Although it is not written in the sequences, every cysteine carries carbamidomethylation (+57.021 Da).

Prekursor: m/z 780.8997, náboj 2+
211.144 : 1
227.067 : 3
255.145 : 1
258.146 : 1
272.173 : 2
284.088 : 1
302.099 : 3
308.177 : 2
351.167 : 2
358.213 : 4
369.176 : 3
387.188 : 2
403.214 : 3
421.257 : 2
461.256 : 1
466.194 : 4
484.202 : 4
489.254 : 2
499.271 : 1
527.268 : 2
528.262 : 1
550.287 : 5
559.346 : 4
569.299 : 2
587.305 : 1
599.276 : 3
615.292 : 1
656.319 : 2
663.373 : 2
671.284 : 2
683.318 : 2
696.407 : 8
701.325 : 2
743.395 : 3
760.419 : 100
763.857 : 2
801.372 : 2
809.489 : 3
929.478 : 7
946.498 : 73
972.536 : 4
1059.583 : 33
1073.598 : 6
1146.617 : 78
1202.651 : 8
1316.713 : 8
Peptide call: EDGLSLWPLFMPR (99%)
PTMs: none
Chemical formula: C73H109N17O19S
Mass error: +2.7 ppm
Share of listed intensity explained: 83%
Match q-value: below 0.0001
Protein: HEAT repeat-containing protein (BN1205_026320, B6KJ39)
Residues: 1037-1049
Species: Toxoplasma gondii
Neutral mass: 1559.785 Da
Ions assigned: y6 = 760.419 | y9 = 1146.617 | y7 = 946.498 | y8 = 1059.583 | y11 = 1316.713 | y7-17 = 929.478 | y4 = 550.287 | b5-18 = 484.202 | internal PLF = 358.213 | b3 = 302.099 | b2-18 = 227.067 | y6-17 = 743.395 | y3 = 403.214 | y5 = 663.373 | y2 = 272.173 | b7 = 801.372 | internal PLFM = 489.254 | y2-17 = 255.145 | b6 = 615.292 | internal GLS = 258.146 | b3-18 = 284.088 | a6 = 587.305
Likely co-fragmented peptide: LPAMGGIPHDTYGMTTASIETYIHGILEK/4 at m/z 779.89, with b2 = 211.144 | b6 = 527.268 | y5 = 559.346 | y6 = 696.407 | y7 = 809.489 | y9 = 1073.598 | y10 = 1202.651

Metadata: The study's record names Homo sapiens and Toxoplasma gondii RH. Conditions of this sample: strain: RH AP2XII-1 mAID / AP2XI-2 mAID; material: infected human foreskin fibroblast cells; genotype: AP2XII-1 and AP2XI-2 conditional double knockdown (auxin-inducible degron); treatment: indole-3-acetic acid (AP2 depletion); time: 48 h; medium: DMEM with 10% fetal bovine serum. The peptides come from proteins digested with trypsin. Measurements were performed with Q Exactive HF as the instrument.